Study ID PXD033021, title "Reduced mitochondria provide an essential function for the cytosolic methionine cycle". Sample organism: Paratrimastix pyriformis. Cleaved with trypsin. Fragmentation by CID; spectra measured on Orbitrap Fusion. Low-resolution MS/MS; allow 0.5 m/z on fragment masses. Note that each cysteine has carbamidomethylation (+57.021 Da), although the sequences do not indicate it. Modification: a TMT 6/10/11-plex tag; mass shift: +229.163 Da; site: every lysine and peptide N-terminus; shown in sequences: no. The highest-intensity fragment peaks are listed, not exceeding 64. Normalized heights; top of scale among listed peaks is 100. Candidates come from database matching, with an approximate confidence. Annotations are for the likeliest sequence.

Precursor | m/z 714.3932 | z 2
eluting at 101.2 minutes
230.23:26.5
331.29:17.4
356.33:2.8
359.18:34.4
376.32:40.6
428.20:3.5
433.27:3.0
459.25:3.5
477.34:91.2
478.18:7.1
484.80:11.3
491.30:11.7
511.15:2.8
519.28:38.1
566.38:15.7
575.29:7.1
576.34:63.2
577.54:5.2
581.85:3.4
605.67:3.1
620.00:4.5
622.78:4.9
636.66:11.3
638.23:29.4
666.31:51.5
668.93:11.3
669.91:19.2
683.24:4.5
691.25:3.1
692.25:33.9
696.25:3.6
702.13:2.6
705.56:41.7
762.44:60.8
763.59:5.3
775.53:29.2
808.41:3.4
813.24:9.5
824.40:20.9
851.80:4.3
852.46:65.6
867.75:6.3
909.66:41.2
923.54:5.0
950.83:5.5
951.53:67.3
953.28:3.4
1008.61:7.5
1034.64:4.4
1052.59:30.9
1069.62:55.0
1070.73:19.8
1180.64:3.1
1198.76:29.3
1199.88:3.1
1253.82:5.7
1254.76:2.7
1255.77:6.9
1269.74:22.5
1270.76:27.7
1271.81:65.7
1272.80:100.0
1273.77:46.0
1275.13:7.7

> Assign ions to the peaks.
y2 (477.34); b5 (951.53); b4 (852.46); y3 (576.34); y4 (762.44); y6 (1069.62); b3 (666.31); prec-H2O 2+ (705.56); y5 (909.66); y1 (376.32); b2 (519.28); b1 (359.18); b6 (1052.59); a3 (638.23); a4 (824.40); y6 isotope (1070.73); a1 (331.29); a2 (491.30); y2 isotope (478.18); y4 isotope (763.59); y3 isotope (577.54); a5 (923.54); b6-H2O (1034.64)

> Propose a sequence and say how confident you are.
ECFWVTK (firm)

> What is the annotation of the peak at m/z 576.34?
m/z 576.34 is y3: the last 3 residues (VTK), charge 1+.

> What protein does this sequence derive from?
proline--tRNA ligase (PAPYR_8004, A0ABQ8UBN1), residues 174 to 180.